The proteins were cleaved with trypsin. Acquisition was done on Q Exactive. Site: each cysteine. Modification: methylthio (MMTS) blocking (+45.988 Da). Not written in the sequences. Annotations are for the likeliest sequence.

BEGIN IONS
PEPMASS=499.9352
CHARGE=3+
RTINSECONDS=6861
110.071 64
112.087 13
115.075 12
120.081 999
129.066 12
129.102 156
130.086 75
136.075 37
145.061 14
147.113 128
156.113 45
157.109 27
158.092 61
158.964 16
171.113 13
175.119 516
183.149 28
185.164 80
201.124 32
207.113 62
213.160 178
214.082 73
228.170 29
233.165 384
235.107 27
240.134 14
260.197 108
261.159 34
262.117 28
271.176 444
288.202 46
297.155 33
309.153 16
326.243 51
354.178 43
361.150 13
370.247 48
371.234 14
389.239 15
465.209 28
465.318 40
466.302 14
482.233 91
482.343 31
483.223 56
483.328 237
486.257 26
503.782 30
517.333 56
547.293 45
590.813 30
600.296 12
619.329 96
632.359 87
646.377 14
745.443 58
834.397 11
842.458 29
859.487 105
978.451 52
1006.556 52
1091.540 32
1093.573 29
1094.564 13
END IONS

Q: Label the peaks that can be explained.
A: 120.081 -> imm(F), 233.165 -> a2, 129.102 -> y1-H2O, 147.113 -> y1, 260.197 -> y2, 859.487 -> y7, 619.329 -> y11++, 632.359 -> y5, 130.086 -> y1-NH3, 207.113 -> internal SF-CO, 745.443 -> y6, 517.333 -> y4, 1006.556 -> y8, 547.293 -> y9++, 261.159 -> b2, 503.782 -> y8++, 590.813 -> y10++, 842.458 -> y7-NH3, 262.117 -> internal FN, 235.107 -> internal SF, 486.257 -> internal IDKE, 389.239 -> y3, 145.061 -> internal GS, 171.113 -> internal LG

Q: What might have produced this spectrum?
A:
- FLGSSFNIDKELK | 99%

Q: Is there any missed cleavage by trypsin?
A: The peptide has 1, after K10.

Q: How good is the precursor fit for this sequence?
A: Calc. m/z 499.9364, error -2.5 ppm.

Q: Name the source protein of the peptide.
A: Serine/threonine-protein kinase GIN4 (GIN4, Q12263), residues 716 to 728.

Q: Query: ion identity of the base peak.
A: That's imm(F) at m/z 120.081, in other words the immonium ion of phenylalanine.